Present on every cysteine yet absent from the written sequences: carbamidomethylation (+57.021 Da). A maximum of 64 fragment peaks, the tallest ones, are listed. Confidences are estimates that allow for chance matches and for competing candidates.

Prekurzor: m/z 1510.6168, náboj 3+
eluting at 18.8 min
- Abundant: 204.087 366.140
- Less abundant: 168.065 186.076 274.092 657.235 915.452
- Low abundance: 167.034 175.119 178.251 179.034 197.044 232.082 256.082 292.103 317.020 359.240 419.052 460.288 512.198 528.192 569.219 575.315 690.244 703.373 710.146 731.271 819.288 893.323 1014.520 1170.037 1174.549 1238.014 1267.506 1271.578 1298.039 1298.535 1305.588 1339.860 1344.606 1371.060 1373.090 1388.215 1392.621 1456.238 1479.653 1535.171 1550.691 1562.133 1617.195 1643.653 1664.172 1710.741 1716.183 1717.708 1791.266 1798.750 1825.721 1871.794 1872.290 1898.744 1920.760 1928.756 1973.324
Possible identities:
1) GLTFQQN[Glycan:HexNAc4Hex4Fuc1NeuAc2]ASSMCVPDQDTAIR isolated at M+2 [90%]
Mods: an N-glycan of composition HexNAc4Hex4Fuc1NeuAc2 on N7
Molecular formula: C180H291N35O95S2
Share of listed intensity explained: 83%
Bond coverage: 12 of 20
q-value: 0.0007
Neutral mass: 4528.829 Da (M+2 peak)
Stretches of unproven order: G1-N7, P14-D15, A19-I20
Fragment matches: 168.065: HexNAc-2H2O oxonium, 175.119: y1, 186.076: HexNAc-H2O oxonium, 204.087: HexNAc oxonium, 274.092: NeuAc-H2O oxonium, 292.103: NeuAc oxonium, 359.240: y3, 366.140: HexHexNAc oxonium, 460.288: y4, 512.198: HexHexNAcFuc oxonium, 528.192: Hex2HexNAc oxonium, 575.315: y5, 657.235: HexHexNAcNeuAc oxonium, 703.373: y6, 915.452: y8, 1014.520: y9, 1170.037: Y0++, 1174.549: y10, 1271.578: Y1++, 1305.588: y11, 1344.606: Y1+Fuc++, 1392.621: y12, 1479.653: y13, 1535.171: Y4++, 1550.691: y14

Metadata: Sample from Homo sapiens. Recorded for this sample: material: blood plasma IgG; clinical group: healthy control. For digestion, trypsin was used. The mass spectrometer used was Orbitrap Fusion Lumos, with HCD as the fragmentation method.